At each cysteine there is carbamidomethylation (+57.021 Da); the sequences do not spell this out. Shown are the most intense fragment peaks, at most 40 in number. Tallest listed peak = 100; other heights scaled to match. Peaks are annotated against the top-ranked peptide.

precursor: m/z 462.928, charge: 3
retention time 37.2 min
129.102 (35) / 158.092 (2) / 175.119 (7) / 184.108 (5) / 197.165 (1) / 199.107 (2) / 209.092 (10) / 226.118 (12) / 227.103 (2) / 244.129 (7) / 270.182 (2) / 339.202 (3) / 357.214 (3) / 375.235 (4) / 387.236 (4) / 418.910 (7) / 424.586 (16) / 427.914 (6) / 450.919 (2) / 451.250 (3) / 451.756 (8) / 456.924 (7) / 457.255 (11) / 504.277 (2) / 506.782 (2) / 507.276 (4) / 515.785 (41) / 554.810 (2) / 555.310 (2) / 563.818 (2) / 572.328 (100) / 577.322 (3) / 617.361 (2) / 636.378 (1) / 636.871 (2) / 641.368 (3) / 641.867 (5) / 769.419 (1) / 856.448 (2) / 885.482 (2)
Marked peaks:
572.33 y(9)++
515.79 y(8)++
424.59 y(10)+++
226.12 b(2)-H2O
457.26 parent-NH3+++
451.76 y(7)++
456.92 parent-H2O+++
244.13 b(2)
175.12 y(1)
507.28 y(8)-NH3++
387.24 y(6)++
375.24 y(3)
339.20 b(3)-H2O
357.21 b(3)
617.36 y(5)
563.82 y(9)-NH3++
504.28 y(4)
227.10 b(2)-NH3
158.09 y(1)-NH3
885.48 y(7)-NH3
636.38 y(10)++
Best candidate: DKLQERLESLR 0.99
Mods: none
Calculated monoisotopic mass: 1385.7627 Da
Intensity explained: 72%
Bond coverage: 9 of 10
Taxon: Dicentrarchus labrax
Observed mass: 1385.762 Da

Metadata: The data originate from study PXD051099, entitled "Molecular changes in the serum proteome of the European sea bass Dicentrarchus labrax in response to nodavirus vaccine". Sample from Dicentrarchus labrax. Recorded for this sample: material: blood serum. Cleavage enzyme: trypsin. Acquisition was done on Orbitrap Exploris 480.